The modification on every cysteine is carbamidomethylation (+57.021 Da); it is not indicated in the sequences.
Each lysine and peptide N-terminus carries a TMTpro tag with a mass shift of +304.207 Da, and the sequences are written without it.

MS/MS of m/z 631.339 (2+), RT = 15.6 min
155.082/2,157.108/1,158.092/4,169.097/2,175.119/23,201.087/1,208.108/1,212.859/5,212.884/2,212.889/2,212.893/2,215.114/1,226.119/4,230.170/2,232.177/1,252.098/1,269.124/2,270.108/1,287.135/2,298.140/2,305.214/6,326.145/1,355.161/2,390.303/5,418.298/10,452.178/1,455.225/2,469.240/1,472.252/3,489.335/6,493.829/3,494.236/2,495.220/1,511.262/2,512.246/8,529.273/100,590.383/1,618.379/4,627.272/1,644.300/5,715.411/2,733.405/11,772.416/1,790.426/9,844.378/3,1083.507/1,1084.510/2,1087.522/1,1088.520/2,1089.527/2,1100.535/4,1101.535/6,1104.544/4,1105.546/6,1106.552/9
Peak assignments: 175.119 (y1 +R) | 472.252 (y4 +PAE) | 529.273 (y5 +G) | 644.300 (y6 +D) | 844.378 (y8 +AE) | 418.298 (b1 +L) | 489.335 (b2 +A) | 618.379 (b3 +E) | 733.405 (b4 +D) | 790.426 (b5 +G) | 157.108 (y1-H2O) | 158.092 (y1-NH3) | 287.135 (y2-NH3) | 455.225 (y4-NH3) | 511.262 (y5-H2O) | 512.246 (y5-NH3) | 627.272 (y6-NH3) | 772.416 (b5-H2O) | 390.303 (a1) | 590.383 (a3) | 155.082 (int. GP) | 169.097 (int. PA) | 201.087 (int. AE) | 226.119 (int. GPA) | 270.108 (int. DGP) | 298.140 (int. PAE) | 355.161 (int. GPAE) | 305.214 (cleaved tag)
Top hit: LAEDGPAER, high
Modified residues: only the fixed ones
Elemental formula: C47[13C]7H89N13[15N]2O19
Calculated monoisotopic mass: 1260.6635 Da
Explained intensity: 76%
Backbone bonds with an ion: 6 of 8
Measured neutral mass: 1260.663 Da
Order not shown by the fragments: P6-E8

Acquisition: The specimen is from Rattus norvegicus. Peptides were generated by digestion with trypsin. Mass spectrometer: Orbitrap Fusion. Fragmentation method: HCD.